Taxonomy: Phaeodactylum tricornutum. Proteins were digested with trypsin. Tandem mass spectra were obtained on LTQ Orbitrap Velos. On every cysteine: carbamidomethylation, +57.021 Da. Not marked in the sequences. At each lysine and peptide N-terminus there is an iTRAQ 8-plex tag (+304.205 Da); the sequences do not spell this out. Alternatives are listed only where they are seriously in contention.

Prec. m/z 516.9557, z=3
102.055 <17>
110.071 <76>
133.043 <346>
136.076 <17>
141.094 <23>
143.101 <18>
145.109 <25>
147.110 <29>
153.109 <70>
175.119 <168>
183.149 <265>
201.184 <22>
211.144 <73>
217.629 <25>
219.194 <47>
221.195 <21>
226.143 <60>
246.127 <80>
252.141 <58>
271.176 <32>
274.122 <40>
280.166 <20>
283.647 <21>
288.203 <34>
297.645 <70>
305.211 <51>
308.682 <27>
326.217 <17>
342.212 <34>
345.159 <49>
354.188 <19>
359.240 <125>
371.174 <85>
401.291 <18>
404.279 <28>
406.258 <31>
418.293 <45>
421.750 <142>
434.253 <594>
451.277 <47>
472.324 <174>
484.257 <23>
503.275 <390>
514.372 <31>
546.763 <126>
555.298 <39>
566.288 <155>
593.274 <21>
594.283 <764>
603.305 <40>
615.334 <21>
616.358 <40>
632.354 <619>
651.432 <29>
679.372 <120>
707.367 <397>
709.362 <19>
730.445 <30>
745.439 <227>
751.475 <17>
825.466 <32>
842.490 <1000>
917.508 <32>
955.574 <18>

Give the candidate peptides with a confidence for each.
1) ECLPICIALR (0.99)

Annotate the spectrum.
| m/z | ion |
|---|---|
| 102.055 | immonium E |
| 133.043 | immonium C(cam) |
| 175.119 | y1 |
| 183.149 | LP-CO internal |
| 211.144 | LP internal |
| 246.127 | CL-CO internal |
| 271.176 | y2-NH3 |
| 274.122 | CL internal |
| 288.203 | y2 |
| 305.211 | cleaved tag |
| 342.212 | y3-NH3 |
| 345.159 | CIA internal |
| 359.240 | y3 |
| 371.174 | CLP internal |
| 406.258 | a1 |
| 421.750 | y7^2+ |
| 434.253 | b1 |
| 472.324 | y4 |
| 484.257 | CLPI internal |
| 555.298 | PICIA internal |
| 566.288 | a2 |
| 594.283 | b2 |
| 615.334 | y5-NH3 |
| 632.354 | y5 |
| 679.372 | a3 |
| 707.367 | b3 |
| 745.439 | y6 |
| 825.466 | y7-NH3 |
| 842.490 | y7 |
| 917.508 | b5 |
| 955.574 | y8 |

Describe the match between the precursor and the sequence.
The deviation from the calculated m/z of 516.9563 is -1.2 ppm.

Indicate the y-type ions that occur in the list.
y1, y2, y3, y4, y5, y6, y7 and y8.